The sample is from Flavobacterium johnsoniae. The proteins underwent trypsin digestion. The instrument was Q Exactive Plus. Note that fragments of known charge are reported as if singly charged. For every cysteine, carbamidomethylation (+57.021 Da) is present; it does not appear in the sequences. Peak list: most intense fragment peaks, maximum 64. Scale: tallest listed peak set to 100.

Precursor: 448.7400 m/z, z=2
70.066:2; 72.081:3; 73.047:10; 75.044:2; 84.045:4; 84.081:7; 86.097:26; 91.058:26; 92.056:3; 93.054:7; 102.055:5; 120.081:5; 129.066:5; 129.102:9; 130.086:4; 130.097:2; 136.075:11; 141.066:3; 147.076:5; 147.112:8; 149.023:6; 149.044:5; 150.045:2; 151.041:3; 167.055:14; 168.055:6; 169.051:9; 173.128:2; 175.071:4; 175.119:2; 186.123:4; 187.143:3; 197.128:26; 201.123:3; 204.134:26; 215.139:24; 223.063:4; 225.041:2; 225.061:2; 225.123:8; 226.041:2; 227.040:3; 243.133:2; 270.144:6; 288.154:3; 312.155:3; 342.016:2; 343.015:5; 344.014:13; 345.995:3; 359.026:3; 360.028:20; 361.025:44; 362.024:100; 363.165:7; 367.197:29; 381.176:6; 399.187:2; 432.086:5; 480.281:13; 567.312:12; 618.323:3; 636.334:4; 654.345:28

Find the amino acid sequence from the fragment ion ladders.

The precursor, m/z 448.7400 with charge state 2+, has neutral mass 895.465 Da.

We read the y series from the C-terminus, starting from water plus a proton (19.018):
y1 147.112: +128.094 = K
y2 204.134: +57.022 = G
y3 367.197: +163.063 = Y
y4 480.281: +113.084 = L/I
y5 567.312: +87.031 = S
y6 654.345: +87.033 = S
Intact peptide (MH+) less the final y ion: 242.13 = maybe E + L/I, or K + N; order not shown

What the steps support is <gap 242.13>SSLYGK; they leave the rest open. Read L as L or I.

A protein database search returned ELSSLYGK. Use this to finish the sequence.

EL accounts for the 242.13 gap (calc. 242.127).
Whole peptide: calculated 895.465 Da, measured 895.465.

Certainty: 0.99
Assigned peaks: immonium E-H2O at 84.045; immonium K-NH3 at 84.081; immonium L/I at 86.097; a1 at 102.055; y1-H2O at 129.102; y1-NH3 at 130.086; immonium Y at 136.075; y1 at 147.112; y2-H2O at 186.123; y2 at 204.134; a2 at 215.139; b2-H2O at 225.123; b2 at 243.133; internal LSS-H2O at 270.144; internal LSS at 288.154; b3-H2O at 312.155; y3 at 367.197; b4-H2O at 399.187; y4 at 480.281; y5 at 567.312; y6-H2O at 636.334; y6 at 654.345